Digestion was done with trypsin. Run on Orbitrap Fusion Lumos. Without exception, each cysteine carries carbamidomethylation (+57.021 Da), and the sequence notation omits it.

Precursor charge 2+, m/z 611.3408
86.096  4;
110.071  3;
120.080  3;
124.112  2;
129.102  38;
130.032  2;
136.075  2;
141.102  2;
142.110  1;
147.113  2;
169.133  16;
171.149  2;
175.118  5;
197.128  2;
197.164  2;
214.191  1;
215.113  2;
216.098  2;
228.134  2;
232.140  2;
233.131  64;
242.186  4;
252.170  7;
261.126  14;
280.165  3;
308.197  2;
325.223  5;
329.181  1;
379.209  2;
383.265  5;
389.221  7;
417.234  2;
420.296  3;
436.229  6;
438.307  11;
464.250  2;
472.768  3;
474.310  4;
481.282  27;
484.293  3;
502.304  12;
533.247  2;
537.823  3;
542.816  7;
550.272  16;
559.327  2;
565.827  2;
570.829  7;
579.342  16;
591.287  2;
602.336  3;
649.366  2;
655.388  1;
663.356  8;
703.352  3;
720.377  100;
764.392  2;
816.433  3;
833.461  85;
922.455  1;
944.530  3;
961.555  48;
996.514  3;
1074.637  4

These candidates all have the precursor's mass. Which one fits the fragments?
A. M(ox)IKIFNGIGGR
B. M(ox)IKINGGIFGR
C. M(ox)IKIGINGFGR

Option C. In terms of matched b and y ions, the counts are 13 for A, 13 for B and 18 for C.

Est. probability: 99%
Fragment ions: 86.096 (L/I immonium), 120.080 (F immonium), 175.118 (y1), 197.128 (b2-CH4SO), 214.191 (IK-CO internal), 215.113 (y2-NH3), 228.134 (IN internal), 232.140 (y2), 233.131 (a2), 242.186 (IK internal), 261.126 (b2), 280.165 (b5(2+)), 325.223 (b3-CH4SO), 379.209 (y3), 389.221 (b3), 417.234 (y8(2+)), 436.229 (y4), 438.307 (b4-CH4SO), 472.768 (y9-NH3(2+)), 474.310 (a4), 481.282 (y9(2+)), 484.293 (b4-H2O), 502.304 (b4), 533.247 (y5-NH3), 537.823 (y10(2+)), 550.272 (y5), 559.327 (b5), 579.342 (precursor-CH4SO(2+)), 602.336 (precursor-H2O(2+)), 655.388 (b6-NH3), 663.356 (y6), 703.352 (y7-NH3), 720.377 (y7), 816.433 (y8-NH3), 833.461 (y8), 944.530 (y9-NH3), 961.555 (y9), 1074.637 (y10)